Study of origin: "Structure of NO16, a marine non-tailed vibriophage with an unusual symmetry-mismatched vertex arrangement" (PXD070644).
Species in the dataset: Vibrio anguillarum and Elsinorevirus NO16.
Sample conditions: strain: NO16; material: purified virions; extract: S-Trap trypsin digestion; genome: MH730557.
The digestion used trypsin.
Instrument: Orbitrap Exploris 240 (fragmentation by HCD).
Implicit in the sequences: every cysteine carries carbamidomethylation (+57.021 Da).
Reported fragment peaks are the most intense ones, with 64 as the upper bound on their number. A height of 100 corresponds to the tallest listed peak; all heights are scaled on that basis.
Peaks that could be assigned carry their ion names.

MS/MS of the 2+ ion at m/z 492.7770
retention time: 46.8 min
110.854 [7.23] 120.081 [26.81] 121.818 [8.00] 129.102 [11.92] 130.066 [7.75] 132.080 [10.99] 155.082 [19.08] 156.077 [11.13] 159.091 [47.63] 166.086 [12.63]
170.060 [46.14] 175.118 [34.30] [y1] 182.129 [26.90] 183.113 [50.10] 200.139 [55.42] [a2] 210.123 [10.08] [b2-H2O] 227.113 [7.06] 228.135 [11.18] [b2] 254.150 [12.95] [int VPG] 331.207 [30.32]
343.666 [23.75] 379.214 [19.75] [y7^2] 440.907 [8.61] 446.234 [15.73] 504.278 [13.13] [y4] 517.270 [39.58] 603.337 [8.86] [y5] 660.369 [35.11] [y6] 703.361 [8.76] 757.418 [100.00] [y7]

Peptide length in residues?
9 residues.

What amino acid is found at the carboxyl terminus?
It is arginine (R).

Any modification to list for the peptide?
Nope.

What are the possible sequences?
QVPGVLSER, 99%

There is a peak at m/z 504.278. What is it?
m/z 504.278 is assigned as y4, that is, the last 4 residues (LSER), charge 1+.

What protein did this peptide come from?
Probable cytosol aminopeptidase (pepA, A0A191W6A9, Vibrio anguillarum), residues 64 to 72.